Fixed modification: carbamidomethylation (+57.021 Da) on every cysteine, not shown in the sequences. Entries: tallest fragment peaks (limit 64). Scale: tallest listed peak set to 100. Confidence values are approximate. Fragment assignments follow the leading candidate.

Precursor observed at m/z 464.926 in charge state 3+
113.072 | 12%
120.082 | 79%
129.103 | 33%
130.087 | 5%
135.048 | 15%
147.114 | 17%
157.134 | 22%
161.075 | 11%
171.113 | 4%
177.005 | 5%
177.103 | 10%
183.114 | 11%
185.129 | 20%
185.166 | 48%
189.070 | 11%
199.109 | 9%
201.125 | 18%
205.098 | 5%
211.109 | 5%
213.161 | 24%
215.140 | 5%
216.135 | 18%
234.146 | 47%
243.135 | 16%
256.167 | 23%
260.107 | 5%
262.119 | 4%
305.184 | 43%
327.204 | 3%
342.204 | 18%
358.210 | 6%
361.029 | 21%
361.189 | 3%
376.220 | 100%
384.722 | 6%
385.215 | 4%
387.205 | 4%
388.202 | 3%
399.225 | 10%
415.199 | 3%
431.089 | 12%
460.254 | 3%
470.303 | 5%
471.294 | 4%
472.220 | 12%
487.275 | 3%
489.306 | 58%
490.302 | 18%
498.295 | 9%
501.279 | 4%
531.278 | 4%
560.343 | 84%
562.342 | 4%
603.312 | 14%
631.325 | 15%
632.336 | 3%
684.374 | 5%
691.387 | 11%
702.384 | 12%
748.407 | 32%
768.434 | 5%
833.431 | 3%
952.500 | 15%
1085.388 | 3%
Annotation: 147.114 (y1 +K), 234.146 (y2 +S), 305.184 (y3 +A), 376.220 (y4 +A), 489.306 (y5 +I), 560.343 (y6 +A), 691.387 (y7 +M), 748.407 (y8 +G), 952.500 (y10 +GF), 213.161 (b2 +VL), 342.204 (b3 +E), 498.295 (b5 +VG), 702.384 (b7 +FG), 833.431 (b8 +M), 129.103 (y1-H2O), 130.087 (y1-NH3), 216.135 (y2-H2O), 358.210 (y4-H2O), 471.294 (y5-H2O), 684.374 (b7-H2O), 185.166 (a2), 470.303 (a5), 157.134 (int. AI-CO), 161.075 (int. GM-CO), 177.103 (int. GF-CO), 185.129 (int. AI), 189.070 (int. GM), 205.098 (int. GF), 215.140 (int. LE-CO), 243.135 (int. LE), 256.167 (int. AIA), 260.107 (int. GMA), 262.119 (int. GFG), 327.204 (int. AIAA), 361.189 (int. VGFG), 399.225 (int. LEVG), 120.082 (F immonium)
Plausible peptides: {"VLEVGFGMAIAASK": "almost certain, 99%"}
Intensity explained: 79%; Bonds covered: 12 of 13; Source protein: Guanidinoacetate N-methyltransferase (GAMT, Q14353); Neutral mass: 1391.756 Da; Order not shown by the fragments: V1-L2

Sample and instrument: Sampled organism(s): Homo sapiens. Proteins were cut into peptides with trypsin. Ions fragmented via HCD.